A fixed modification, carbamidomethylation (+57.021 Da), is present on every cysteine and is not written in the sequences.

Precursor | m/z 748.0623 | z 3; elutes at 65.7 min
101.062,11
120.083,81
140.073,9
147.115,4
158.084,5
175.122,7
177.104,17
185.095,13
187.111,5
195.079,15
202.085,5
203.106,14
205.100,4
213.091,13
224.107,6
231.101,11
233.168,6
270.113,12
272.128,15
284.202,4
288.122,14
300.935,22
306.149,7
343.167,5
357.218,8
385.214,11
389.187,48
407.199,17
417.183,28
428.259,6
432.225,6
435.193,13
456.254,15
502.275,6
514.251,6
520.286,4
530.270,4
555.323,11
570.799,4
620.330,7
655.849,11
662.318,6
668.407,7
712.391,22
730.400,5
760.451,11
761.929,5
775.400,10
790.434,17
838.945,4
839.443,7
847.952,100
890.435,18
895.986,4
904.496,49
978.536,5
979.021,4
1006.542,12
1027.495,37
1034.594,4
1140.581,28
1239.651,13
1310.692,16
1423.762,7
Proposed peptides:
1) ETGFIN[Deamidated]GVIAVLHDITEQER | high
PTMs: deamidation on N6
Molecular formula: C98H156N26O34
Monoisotopic mass: 2241.1277 Da
Matched intensity: 73%
Bonds covered: 16 of 19
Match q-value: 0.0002
Interpreted peaks: 120.083 = immonium F | 175.122 = y1 | 177.104 = int. GF-28 | 203.106 = a2 | 205.100 = int. GF | 213.091 = b2-18 | 231.101 = b2 | 270.113 = b3-18 | 272.128 = int. N[Deamidated]GV | 284.202 = int. VIA | 288.122 = b3 | 306.149 = int. TGF | 385.214 = int. IN[Deamidated]GV | 407.199 = a4 | 417.183 = b4-18 | 432.225 = y3 | 435.193 = b4 | 514.251 = y8^2+ | 530.270 = b5-18 | 570.799 = y9^2+ | 620.330 = y10^2+ | 655.849 = y11^2+ | 662.318 = y5 | 712.391 = y12^2+ | 761.929 = y13^2+ | 775.400 = y6 | 790.434 = y14^2+ | 838.945 = y15-18^2+ | 839.443 = y15-17^2+ | 847.952 = y15^2+ | 890.435 = y7 | 895.986 = y16-17^2+ | 904.496 = y16^2+ | 1006.542 = y18^2+ | 1027.495 = y8 | 1140.581 = y9 | 1239.651 = y10 | 1310.692 = y11 | 1423.762 = y12

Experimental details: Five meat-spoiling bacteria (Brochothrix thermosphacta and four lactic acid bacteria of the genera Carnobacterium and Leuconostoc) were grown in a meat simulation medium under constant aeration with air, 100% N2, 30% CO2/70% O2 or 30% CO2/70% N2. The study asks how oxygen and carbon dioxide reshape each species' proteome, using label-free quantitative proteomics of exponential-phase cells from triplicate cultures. The sample: material: bacterial cells; medium: meat simulation medium; time: exponential growth phase. The digest was prepared with trypsin. Fragmentation was carried out by HCD, with Q Exactive HF-X as the instrument.